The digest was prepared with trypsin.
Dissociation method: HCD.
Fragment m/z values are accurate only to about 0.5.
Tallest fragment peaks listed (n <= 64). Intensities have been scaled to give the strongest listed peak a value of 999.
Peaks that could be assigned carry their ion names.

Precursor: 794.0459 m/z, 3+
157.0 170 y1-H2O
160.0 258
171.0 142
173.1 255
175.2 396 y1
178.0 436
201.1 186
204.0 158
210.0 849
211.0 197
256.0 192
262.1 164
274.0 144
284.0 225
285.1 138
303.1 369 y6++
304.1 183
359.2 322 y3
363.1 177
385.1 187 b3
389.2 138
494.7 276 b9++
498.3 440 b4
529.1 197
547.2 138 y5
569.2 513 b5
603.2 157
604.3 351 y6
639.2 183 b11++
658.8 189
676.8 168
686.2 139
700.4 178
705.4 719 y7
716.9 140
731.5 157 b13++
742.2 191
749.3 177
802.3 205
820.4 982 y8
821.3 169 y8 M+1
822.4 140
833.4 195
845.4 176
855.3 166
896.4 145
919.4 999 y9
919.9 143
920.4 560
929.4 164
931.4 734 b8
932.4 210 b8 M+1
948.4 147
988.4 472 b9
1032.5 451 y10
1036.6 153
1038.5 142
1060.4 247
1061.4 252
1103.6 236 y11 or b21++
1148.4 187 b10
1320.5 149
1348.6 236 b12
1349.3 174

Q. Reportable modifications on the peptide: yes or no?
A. Yep: carbamidomethylation on C6 and carbamidomethylation on C10.

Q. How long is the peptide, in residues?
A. 22 amino acid residues.

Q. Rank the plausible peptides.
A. REVIAC[Carbamidomethyl]SDGC[Carbamidomethyl]EAIVDTGTSAIR, 0.99

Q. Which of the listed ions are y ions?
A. y1, y3, y5, y6, y7, y8, y9 and y10.

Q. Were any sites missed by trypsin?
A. Yes; the enzyme missed 1, after R1.